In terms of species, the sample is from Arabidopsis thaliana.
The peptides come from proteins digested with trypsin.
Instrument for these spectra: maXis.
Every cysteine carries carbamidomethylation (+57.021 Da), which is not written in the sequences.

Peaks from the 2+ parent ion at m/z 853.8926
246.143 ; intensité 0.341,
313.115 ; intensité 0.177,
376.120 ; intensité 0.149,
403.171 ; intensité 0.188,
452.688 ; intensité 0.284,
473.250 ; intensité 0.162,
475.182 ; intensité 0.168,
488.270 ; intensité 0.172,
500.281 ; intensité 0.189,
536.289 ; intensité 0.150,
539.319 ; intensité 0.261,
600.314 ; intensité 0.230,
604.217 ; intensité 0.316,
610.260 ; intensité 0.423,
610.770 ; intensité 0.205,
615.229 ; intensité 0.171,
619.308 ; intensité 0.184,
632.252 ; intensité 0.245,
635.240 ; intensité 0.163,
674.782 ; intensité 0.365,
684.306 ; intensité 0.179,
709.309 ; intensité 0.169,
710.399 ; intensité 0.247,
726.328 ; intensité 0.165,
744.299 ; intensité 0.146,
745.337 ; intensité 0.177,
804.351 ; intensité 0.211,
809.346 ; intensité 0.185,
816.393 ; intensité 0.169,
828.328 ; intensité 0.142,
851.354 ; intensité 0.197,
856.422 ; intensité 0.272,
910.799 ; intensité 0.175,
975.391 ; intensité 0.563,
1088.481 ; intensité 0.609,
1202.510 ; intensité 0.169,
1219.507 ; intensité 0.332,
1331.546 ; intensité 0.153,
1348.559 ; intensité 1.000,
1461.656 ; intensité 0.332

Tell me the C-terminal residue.
Glutamine [Q].

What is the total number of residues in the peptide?
Residue count: 15.

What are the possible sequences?
QSEEASIDDLMELVQ (99%)

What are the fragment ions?
m/z 246.143: y2
m/z 488.270: y4
m/z 619.308: y5
m/z 632.252: b6
m/z 745.337: b7
m/z 975.391: b9
m/z 1088.481: b10
m/z 1219.507: b11
m/z 1348.559: b12
m/z 1461.656: b13
m/z 615.229: b6-17
m/z 1202.510: b11-17
m/z 1331.546: b12-17
m/z 475.182: internal DDLM

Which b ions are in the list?
b6, b7, b9, b10, b11, b12 and b13.